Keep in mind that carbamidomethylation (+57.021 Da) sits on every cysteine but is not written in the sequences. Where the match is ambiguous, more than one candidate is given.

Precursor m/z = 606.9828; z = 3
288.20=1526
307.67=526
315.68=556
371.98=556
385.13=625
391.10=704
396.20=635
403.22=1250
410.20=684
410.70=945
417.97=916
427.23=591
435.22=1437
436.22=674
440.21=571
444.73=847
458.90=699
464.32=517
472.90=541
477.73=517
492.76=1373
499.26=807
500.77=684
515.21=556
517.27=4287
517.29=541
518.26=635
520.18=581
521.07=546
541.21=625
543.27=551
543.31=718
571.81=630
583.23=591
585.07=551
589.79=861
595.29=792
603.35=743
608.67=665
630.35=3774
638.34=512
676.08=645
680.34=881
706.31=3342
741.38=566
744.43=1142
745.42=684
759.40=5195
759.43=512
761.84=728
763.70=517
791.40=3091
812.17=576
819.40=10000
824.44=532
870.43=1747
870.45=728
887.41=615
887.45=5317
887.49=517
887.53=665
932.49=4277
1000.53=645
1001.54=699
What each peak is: y2+ +LR = 288.20, y3+ +D = 403.22, y4+ +N = 517.27, y5+ +I = 630.35, y5++ = 315.68, y6+ +E = 759.40, y7+ +Q = 887.45, y8+ +I = 1000.53, y8++ = 500.77, b6+ = 706.31, b7+ +L = 819.40, b7++ = 410.20, b8+ +I = 932.49, b10++ +QE = 595.29, y4-H2O+ = 499.26, y6-H2O+ = 741.38, y7-NH3+ = 870.43, y7-H2O++ = 435.22, a7+ = 791.40, y8+ isotope = 1001.54
Plausible peptides:
* FRDTEGLIQEINDLR (prob. 99%)
Calculated monoisotopic mass: 1817.9272 Da | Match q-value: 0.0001 | Precursor neutral mass: 1817.927 Da

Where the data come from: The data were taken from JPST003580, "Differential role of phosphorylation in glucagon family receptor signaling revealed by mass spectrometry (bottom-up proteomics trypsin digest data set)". The sample was obtained from Homo sapiens. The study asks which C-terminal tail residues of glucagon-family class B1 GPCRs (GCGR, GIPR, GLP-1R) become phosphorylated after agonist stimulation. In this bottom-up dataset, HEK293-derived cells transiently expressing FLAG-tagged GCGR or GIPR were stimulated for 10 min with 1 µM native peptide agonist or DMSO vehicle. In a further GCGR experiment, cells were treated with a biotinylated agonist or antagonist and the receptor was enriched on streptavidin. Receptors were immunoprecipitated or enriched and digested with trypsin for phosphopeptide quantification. Experimental condition: strain: FreeStyle 293-F; material: cells; treatment: vehicle (DMSO); time: 10 min. The peptides result from digestion with trypsin.